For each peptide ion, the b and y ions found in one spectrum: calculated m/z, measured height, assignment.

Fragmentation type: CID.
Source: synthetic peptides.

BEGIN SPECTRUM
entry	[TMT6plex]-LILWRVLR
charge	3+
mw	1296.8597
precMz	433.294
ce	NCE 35
#Peak m/z  height [%]  Ion
175.119  25  y1
194.139  1  y3^2
272.190  5  y4^2
288.203  14  y2
343.254  45  b1
365.230  9  y5^2
387.271  46  y3
421.772  18  y6^2
456.338  100  b2
478.314  8  y7^2
505.839  27  b6^2
543.373  2  y4
562.381  77  b7^2
569.422  57  b3
729.452  2  y5
755.502  2  b4
1010.671  1  b6
END SPECTRUM

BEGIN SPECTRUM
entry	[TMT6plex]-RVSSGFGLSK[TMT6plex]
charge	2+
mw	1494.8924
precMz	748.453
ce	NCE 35
#Peak m/z  height [%]  Ion
376.276  4  y1
386.271  2  b1
463.308  3  y2
576.392  1  y3
633.413  3  y4
716.425  100  b5
780.482  1  y5
837.503  2  y6
863.494  1  b6
924.535  1  y7
1011.567  3  y8
1033.599  2  b8
1110.636  5  y9
1120.631  3  b9
END SPECTRUM

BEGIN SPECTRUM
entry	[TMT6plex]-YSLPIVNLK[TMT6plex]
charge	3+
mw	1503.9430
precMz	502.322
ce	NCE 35
#Peak m/z  height [%]  Ion
302.205  6  y3^2
351.739  16  y4^2
376.276  100  y1
393.234  1  b1
456.808  57  y6^2
480.266  20  b2
489.360  31  y2
513.350  4  y7^2
556.866  33  y8^2
593.350  40  b3
603.403  43  y3
702.471  13  y4
803.486  10  b5
902.555  3  b6
END SPECTRUM

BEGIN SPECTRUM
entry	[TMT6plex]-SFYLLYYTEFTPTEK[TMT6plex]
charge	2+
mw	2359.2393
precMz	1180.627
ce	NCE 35
#Peak m/z  height [%]  Ion
376.276  25  y1
464.271  16  b2
505.318  10  y2
540.792  6  y7^2
606.366  2  y3
627.334  63  b3
703.419  100  y4
740.418  65  b4
804.466  36  y5
810.922  2  y11^2
853.502  98  b5
867.464  5  y12^2
948.995  3  y13^2
951.535  47  y6
1016.565  76  b6
1022.529  3  y14^2
1080.578  29  y7
1280.676  19  b8
1344.688  55  y9
1409.719  10  b9
1507.752  47  y10
1556.787  23  b10
1620.836  19  y11
1657.835  22  b11
1733.920  13  y12
1754.888  1  b12
1984.978  3  b14
END SPECTRUM

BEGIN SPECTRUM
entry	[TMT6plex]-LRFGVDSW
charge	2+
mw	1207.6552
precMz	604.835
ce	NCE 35
#Peak m/z  height [%]  Ion
205.097  1  y1
292.129  1  y2
343.254  1  b1
401.760  2  b5^2
459.274  100  b6^2
499.355  1  b2
502.790  5  b7^2
917.541  1  b6
END SPECTRUM

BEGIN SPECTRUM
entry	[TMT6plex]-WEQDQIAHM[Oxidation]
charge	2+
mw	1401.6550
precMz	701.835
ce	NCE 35
#Peak m/z  height [%]  Ion
303.112  17  y2
374.149  10  y3
416.250  3  b1
545.292  7  b2
615.292  7  y5
619.312  87  b8^2
673.351  7  b3
788.378  37  b4
916.436  23  b5
1029.520  43  b6
1100.557  100  b7
1237.616  3  b8
END SPECTRUM